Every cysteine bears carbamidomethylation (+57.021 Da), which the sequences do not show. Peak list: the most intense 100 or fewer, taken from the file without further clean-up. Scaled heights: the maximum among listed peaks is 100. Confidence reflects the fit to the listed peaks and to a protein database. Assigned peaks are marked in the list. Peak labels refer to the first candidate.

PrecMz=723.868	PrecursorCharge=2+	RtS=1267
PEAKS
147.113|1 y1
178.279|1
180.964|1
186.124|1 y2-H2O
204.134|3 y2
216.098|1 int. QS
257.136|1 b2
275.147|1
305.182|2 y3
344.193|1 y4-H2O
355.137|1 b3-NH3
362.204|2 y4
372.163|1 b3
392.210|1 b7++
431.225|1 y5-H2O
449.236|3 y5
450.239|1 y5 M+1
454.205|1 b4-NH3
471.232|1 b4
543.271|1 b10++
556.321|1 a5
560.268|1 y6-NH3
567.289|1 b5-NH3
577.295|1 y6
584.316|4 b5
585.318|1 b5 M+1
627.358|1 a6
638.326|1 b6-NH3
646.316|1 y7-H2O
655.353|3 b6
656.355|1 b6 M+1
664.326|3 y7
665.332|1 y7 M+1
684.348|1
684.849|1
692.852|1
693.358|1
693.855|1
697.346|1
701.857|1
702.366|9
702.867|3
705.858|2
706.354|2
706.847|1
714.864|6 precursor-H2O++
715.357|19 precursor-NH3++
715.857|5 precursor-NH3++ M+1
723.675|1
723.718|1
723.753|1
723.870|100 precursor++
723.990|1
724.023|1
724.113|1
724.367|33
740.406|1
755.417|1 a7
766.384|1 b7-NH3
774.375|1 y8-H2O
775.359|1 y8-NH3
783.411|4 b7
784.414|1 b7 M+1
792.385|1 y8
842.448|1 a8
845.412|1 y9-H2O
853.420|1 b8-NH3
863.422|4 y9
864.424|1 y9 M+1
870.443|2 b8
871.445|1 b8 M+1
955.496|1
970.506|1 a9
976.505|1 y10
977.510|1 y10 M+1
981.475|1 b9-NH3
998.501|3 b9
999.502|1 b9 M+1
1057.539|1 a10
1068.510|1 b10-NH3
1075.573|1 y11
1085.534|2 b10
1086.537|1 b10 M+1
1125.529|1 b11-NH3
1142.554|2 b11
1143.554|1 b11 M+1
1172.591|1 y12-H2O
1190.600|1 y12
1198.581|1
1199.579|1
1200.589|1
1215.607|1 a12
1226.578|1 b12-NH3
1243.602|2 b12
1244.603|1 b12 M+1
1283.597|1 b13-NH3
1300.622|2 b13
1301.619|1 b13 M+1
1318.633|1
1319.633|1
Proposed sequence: [+43.0058]-GRDVIAQSQSGTGK
Match probability: 90%
Modifications: carbamylation on the N-terminus | Backbone bonds with an ion: 12 of 13 | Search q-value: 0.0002 | Precursor neutral mass: 1445.721 Da

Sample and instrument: The study's record names Homo sapiens and Mus musculus. Conditions of this sample: genotype: JMJD5 wild type. Digest: trypsin. Tandem mass spectra were obtained on Orbitrap Fusion Lumos by means of HCD fragmentation.